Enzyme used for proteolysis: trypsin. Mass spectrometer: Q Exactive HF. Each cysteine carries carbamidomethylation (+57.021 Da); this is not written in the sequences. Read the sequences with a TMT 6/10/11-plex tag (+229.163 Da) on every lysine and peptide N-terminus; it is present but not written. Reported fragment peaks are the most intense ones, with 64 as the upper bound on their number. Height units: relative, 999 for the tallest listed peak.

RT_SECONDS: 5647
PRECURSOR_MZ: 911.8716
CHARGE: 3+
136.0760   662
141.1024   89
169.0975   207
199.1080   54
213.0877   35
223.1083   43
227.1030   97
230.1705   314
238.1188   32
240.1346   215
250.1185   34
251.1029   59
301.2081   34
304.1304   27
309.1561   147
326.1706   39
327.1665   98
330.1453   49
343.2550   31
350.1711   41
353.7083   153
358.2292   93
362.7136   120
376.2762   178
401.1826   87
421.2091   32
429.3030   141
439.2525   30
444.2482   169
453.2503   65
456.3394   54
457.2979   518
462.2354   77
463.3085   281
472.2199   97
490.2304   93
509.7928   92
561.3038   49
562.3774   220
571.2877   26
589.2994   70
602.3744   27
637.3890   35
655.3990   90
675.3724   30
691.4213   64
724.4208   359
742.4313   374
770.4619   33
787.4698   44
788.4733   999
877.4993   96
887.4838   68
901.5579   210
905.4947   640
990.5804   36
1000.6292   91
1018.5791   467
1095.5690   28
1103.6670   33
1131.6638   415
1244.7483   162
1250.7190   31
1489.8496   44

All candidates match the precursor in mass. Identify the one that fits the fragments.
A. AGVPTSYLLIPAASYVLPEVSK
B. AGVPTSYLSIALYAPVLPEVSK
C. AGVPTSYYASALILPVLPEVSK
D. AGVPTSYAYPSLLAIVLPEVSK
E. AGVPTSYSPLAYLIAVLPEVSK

Chosen: A (AGVPTSYLLIPAASYVLPEVSK). Ion types: b and y; matched: 18 for A, 14 for B, 13 for C, 13 for D and 13 for E.

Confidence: high
Fragment matches:
136.0760 imm(Y)
141.1024 int(PA-CO)
169.0975 int(PA)
199.1080 int(PT)
223.1083 int(SY-CO)
227.1030 int(PE)
230.1705 tag ion
240.1346 int(PAA)
251.1029 int(SY)
301.2081 b1+
326.1706 int(PEV)
327.1665 int(PAAS)
350.1711 int(SYV)
358.2292 b2+
376.2762 y1+
421.2091 int(ASYV)
429.3030 a3+
439.2525 int(VLPE)
457.2979 b3+
463.3085 y2+
490.2304 int(PAASY)
562.3774 y3+
589.2994 int(PAASYV)
637.3890 b5-H2O+
655.3990 b5+
675.3724 int(PTSYLL)
691.4213 y4+
724.4208 b6-H2O+
742.4313 b6+
770.4619 y5-H2O+
788.4733 y5+
877.4993 a7+
887.4838 b7-H2O+
901.5579 y6+
905.4947 b7+
990.5804 a8+
1000.6292 y7+
1018.5791 b8+
1103.6670 a9+
1131.6638 b9+
1244.7483 b10+
1250.7190 y9+
1489.8496 y12+